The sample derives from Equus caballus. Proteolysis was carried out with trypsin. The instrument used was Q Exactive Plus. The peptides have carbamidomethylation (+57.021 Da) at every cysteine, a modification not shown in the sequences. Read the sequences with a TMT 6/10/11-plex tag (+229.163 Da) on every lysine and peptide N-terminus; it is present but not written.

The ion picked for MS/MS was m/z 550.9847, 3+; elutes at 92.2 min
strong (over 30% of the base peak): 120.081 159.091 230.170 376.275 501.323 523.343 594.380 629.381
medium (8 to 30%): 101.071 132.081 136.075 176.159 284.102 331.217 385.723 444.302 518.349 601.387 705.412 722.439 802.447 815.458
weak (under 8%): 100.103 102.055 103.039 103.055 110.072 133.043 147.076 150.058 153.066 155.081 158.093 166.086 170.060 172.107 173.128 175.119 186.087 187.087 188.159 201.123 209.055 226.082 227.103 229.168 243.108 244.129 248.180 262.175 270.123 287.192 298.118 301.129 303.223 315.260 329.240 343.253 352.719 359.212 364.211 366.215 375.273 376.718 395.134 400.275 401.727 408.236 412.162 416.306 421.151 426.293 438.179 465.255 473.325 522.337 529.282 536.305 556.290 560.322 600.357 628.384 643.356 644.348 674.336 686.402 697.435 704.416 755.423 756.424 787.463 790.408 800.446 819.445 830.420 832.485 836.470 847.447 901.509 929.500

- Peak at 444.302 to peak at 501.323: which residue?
  That is a gap of 57.021, so it matches glycine (G) (residue mass 57.021).

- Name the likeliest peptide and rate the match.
    TLGQWNQAFK	firm, 99%

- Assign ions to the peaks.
  376.275 (y1+), 523.343 (y2+), 262.175 (y2++), 594.380 (y3+), 722.439 (y4+), 331.217 (b1+), 444.302 (b2+), 501.323 (b3+), 629.381 (b4+), 815.458 (b5+), 929.500 (b6+), 705.412 (y4-NH3+), 426.293 (b2-H2O+), 303.223 (a1+), 416.306 (a2+), 473.325 (a3+), 601.387 (a4+), 787.463 (a5+), 901.509 (a6+), 158.093 (int GQ-CO), 186.087 (int GQ), 243.108 (int NQ), 301.129 (int WN), 101.071 (immonium Q), 120.081 (immonium F), 159.091 (immonium W), 230.170 (intact tag)

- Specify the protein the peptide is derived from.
  Polymeric immunoglobulin receptor (PIGR, A0A9L0T780), residues 386 to 395.

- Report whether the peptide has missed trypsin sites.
  No missed sites.

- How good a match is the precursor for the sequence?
  Since the calculated m/z is 550.9838, the error works out to +1.7 ppm.

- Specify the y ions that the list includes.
  y1, y2, y3 and y4.